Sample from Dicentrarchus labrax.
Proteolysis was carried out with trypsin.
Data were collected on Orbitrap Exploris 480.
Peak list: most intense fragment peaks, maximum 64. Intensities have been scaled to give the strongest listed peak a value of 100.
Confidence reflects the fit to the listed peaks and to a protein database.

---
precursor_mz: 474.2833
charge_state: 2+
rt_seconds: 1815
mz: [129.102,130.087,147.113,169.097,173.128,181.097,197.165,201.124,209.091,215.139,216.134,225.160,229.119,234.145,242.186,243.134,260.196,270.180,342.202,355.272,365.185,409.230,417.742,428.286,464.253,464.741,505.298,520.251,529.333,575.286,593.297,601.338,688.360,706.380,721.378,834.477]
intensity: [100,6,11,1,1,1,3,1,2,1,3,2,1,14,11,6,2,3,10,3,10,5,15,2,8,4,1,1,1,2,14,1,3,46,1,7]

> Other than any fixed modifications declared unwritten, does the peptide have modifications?
Modifications to report: none.

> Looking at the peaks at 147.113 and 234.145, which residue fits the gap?
It works out to 87.032, which fits serine (S) (residue mass 87.032).

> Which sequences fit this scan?
- LKIEVMSK, probability 0.99

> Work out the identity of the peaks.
{"129.102": "y1-H2O", "130.087": "y1-NH3", "147.113": "y1", "201.124": "int EV-CO", "215.139": "int IE-CO", "216.134": "y2-H2O", "225.160": "b2-NH3", "229.119": "int EV", "234.145": "y2", "242.186": "b2", "243.134": "int IE", "342.202": "int IEV", "355.272": "b3", "365.185": "y3", "409.230": "y7-NH3^2", "417.742": "y7^2", "464.253": "y4", "575.286": "y5-H2O", "593.297": "y5", "706.380": "y6", "834.477": "y7"}

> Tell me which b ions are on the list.
b2 and b3.

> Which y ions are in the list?
y1, y2, y3, y4, y5, y6 and y7.